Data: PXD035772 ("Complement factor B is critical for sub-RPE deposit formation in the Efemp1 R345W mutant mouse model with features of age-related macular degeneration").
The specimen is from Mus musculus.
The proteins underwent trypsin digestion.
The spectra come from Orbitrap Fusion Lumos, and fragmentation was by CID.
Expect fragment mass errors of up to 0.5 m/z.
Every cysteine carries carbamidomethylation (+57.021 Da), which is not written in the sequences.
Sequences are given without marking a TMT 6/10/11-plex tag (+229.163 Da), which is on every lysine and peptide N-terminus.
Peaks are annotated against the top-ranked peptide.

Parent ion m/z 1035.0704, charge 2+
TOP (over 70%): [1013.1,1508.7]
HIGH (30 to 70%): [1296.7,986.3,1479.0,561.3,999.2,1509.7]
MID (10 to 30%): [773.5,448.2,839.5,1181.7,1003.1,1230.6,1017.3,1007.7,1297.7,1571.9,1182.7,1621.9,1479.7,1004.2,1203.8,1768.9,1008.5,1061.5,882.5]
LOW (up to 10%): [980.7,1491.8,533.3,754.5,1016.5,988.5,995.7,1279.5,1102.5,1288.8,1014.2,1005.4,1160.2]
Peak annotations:
mz,ion
839.5,y7
1182.7,y10 +TNQ
1296.7,y11 +N
1508.7,y13 +PD
1621.9,y14 +L
1768.9,y15 +F
448.2,b2 +AF
561.3,b3 +L
773.5,b5 +PD
988.5,b7 +NT
1102.5,b8 +N
1230.6,b9 +Q
1279.5,y11-NH3
1491.8,y13-NH3
533.3,a3
1297.7,y11 M+1
1509.7,y13 M+1
Candidates, best first:
* AFLPDNTNQPNIVQLR, near certain, 99%
Mods: only the fixed ones
Chemical formula: C89[13C]4H150N25[15N]O27
Mass error: -0.3 ppm
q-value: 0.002
Source protein: Protein transport protein Sec31A (Sec31a, Q3UPL0)
Observed mass: 2068.126 Da
Specificity: one end was not made by the enzyme
Order not shown by the fragments: P4-D5, P10-R16